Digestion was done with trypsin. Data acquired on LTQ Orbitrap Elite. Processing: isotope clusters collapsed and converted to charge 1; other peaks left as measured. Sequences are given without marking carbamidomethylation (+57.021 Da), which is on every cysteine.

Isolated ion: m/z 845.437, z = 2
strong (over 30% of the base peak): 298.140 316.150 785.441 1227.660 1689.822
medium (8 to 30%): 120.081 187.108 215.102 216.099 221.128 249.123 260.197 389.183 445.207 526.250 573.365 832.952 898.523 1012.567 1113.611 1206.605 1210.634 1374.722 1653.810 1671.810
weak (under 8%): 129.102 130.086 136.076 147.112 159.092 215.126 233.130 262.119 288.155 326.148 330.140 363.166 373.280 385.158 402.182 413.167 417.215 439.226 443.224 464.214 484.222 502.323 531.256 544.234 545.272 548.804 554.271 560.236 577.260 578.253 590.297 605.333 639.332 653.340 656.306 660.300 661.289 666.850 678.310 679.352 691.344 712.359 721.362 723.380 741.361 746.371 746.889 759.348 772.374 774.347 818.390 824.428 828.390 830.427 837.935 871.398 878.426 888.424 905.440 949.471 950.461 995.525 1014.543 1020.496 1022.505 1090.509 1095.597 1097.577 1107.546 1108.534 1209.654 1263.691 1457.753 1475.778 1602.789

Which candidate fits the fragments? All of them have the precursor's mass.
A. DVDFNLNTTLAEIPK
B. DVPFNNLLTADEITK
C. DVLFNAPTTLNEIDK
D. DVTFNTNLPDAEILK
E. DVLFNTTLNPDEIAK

Candidate D: DVTFNTNLPDAEILK.

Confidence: 0.99
Peak labels: 120.081 (Imm-F), 129.102 (y1-H2O), 130.086 (y1-NH3), 147.112 (y1), 187.108 (a2), 215.102 (b2), 216.099 (NT internal), 221.128 (TF-CO internal), 249.123 (TF internal), 260.197 (y2), 262.119 (FN internal), 288.155 (a3), 298.140 (b3-H2O), 316.150 (b3), 330.140 (NTN internal), 363.166 (TFN internal), 373.280 (y3), 413.167 (PDAE internal), 443.224 (NTNL internal), 445.207 (b4-H2O), 464.214 (TFNT internal), 502.323 (y4), 526.250 (PDAEI internal), 548.804 (y10-NH3++), 560.236 (b5-NH3), 573.365 (y5), 577.260 (b5), 605.333 (y11-H2O++), 639.332 (PDAEIL internal), 660.300 (b6-H2O), 661.289 (b6-NH3), 678.310 (b6), 679.352 (y12-NH3++), 774.347 (b7-H2O), 785.441 (y7), 898.523 (y8), 905.440 (b8), 1012.567 (y9), 1095.597 (y10-H2O), 1113.611 (y10), 1209.654 (y11-H2O), 1210.634 (y11-NH3), 1227.660 (y11), 1374.722 (y12), 1457.753 (y13-H2O), 1475.778 (y13)